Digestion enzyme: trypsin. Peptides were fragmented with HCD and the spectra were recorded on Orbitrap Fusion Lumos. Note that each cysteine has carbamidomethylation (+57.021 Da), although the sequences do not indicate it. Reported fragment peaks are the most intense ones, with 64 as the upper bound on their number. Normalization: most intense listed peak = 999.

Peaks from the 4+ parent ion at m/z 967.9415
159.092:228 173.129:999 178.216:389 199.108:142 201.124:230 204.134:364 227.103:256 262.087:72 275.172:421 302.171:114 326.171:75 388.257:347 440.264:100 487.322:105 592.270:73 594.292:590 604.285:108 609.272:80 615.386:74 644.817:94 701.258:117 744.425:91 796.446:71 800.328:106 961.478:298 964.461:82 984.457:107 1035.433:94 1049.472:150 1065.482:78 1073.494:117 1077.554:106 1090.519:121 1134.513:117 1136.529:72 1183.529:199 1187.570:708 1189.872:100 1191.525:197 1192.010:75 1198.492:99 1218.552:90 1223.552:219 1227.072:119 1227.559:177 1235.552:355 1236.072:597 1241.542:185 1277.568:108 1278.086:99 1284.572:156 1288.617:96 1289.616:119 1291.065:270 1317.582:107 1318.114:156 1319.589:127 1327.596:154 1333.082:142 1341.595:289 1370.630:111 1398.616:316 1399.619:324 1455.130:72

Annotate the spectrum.
y2 +GK 204.134
y3 +A 275.172
y4 +L 388.257
y5 +V 487.322
y6 +Q 615.386
y7 +E 744.425
y9 +GC 961.478
y10 +E 1090.519
y11 +P 1187.570
y11++ 594.292
y12 +T 1288.617
y12++ 644.817
y18++ 1073.494
y21++ +PEV 1236.072
y28+++ 1136.529
y29+++ +C 1189.872
y30+++ +T 1223.552
b2 +SI 201.124
b3 +T 302.171
b9 1049.472
b10 +W 1235.552
b11 +Y 1398.616
b20++ 1291.065
b21++ +T 1341.595
b31+++ 1241.542
y21-H2O++ 1227.072
y21-NH3++ 1227.559
b10-H2O++ 609.272
b21-NH3++ 1333.082
a2 173.129
TP internal 199.108
PE internal 227.103
TC internal 262.087
PEV internal 326.171
PEGCEQ internal 701.258
immonium W 159.092
y12 13C 1289.616
b11 13C 1399.619

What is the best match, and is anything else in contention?
1. SITCSENRTWYPEVPRCEWETPEGCEQVLAGK	confident, 99%